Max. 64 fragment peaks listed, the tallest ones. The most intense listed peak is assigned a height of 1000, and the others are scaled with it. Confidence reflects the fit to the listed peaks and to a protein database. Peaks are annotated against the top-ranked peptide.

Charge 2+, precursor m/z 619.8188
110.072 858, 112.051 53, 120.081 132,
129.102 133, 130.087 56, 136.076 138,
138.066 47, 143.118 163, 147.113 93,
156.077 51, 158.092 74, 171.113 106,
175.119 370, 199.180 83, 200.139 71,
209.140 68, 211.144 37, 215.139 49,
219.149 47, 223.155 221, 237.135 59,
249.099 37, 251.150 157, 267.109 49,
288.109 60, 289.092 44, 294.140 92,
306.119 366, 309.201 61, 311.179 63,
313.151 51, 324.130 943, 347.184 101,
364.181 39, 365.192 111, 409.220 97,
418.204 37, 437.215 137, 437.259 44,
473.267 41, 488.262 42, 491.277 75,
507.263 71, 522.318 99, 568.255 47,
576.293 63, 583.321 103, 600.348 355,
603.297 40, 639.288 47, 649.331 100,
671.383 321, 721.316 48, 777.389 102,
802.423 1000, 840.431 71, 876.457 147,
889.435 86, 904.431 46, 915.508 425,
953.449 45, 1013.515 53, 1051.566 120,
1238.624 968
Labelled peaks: y1 = 175.119 | y5 = 600.348 | y6 = 671.383 | y7 = 802.423 | y8 = 915.508 | b3 = 324.130 | b4 = 437.215 | b5 = 568.255 | b6 = 639.288 | y1-17 = 158.092 | y5-17 = 583.321 | b3-18 = 306.119 | a4 = 409.220 | p = 1238.624 | internal HI-28 = 223.155 | internal EH-18 = 249.099 | internal HI = 251.150 | internal EH = 267.109 | internal PSQ = 313.151 | immonium H = 110.072
Putative peptide: GEHIMAPSQLR (99%)
Modifications: none; Calculated mass: 1237.6237 Da

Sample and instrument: Species listed for the study: Spodoptera frugiperda and Trichoplusia ni. Sample conditions: strain: Sf21; material: cells; extract: tryptic peptides, high pH reversed-phase prefractionated; method: MaxQuant Andromeda peak list, HCD FTMS. Digestion was done with trypsin. Charge deconvolution was applied to those fragments whose charge was readable.